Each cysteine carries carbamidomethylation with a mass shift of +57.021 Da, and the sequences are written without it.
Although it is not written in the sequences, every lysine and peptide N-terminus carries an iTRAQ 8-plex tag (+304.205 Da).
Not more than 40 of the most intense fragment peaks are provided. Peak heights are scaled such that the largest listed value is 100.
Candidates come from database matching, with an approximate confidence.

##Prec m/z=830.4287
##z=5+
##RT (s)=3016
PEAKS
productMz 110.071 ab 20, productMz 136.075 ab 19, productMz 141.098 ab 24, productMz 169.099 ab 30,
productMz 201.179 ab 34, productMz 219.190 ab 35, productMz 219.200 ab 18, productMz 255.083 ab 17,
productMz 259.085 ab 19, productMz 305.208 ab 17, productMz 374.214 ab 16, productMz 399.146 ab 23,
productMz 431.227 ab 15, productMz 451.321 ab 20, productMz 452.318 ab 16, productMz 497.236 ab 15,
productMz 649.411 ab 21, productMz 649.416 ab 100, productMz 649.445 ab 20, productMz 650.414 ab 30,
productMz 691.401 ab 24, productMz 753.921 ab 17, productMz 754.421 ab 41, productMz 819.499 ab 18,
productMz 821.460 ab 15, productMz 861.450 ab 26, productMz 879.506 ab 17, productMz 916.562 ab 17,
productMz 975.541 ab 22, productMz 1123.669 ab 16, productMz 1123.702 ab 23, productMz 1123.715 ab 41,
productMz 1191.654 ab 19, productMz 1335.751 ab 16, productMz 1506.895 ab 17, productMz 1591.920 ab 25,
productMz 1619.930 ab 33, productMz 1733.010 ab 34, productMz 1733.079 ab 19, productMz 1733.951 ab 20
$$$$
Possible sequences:
1. EGSITSIQAVYVPADDLTDPAPATTFAHLDATTVLSR (60%)
Measured neutral mass: 4147.107 Da
Annotated peaks: y9+ at 975.541, b4+ at 691.401, b9+ at 1191.654, b6-H2O+ at 861.450, Imm-H at 110.071, Imm-Y at 136.075
Likely interfering peptide: SWLKPDGNILVLFEESGGDPTK, 4+, precursor 829.46. Ions: y1+ at 451.321, y3+ at 649.416, b4+ at 1123.702, b9+ at 1619.930, b10+ at 1733.010

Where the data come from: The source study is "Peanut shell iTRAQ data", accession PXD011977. The sample derives from Arachis hypogaea. Experimental condition: run type: fraction series; material: shell; extract: high-pH reversed-phase peptide fraction; itraq channels: mixed treatment conditions. Protease for the digest: trypsin. Recorded on TripleTOF 5600.